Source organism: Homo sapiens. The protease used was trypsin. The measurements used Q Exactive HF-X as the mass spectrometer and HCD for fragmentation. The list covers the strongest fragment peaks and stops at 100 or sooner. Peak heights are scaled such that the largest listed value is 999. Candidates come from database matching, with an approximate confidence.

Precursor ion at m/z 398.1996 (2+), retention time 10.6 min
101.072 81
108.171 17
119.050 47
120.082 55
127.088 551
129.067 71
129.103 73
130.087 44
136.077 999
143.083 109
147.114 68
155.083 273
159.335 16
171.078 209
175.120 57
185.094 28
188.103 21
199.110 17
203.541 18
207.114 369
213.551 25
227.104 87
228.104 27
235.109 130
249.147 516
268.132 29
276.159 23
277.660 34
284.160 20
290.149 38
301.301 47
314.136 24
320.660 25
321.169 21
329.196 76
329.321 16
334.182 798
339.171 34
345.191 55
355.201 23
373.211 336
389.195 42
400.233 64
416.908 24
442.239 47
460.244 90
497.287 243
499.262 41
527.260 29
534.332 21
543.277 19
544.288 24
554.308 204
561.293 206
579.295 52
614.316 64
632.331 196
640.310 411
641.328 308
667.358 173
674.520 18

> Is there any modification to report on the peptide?
No, there is none to report.

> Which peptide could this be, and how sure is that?
#1 YATSPEK: 0.99

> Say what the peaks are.
y1: 147.11
y2: 276.16
y3: 373.21
y4: 460.24
y5: 561.29
y6: 632.33
b2: 235.11
y1-H2O: 129.10
y1-NH3: 130.09
y3-H2O: 355.20
y4-H2O: 442.24
y5-H2O: 543.28
y6-H2O: 614.32
a2: 207.11
parent-H2O 2+: 389.20
int(SPE): 314.14
imm. Y: 136.08

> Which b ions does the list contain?
b2.

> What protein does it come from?
Aggrecan core protein (ACAN, P16112), residues 257 to 263.

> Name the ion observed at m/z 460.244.
The identity of the m/z 460.244 peak is y4: the last 4 residues (SPEK), charge 1+.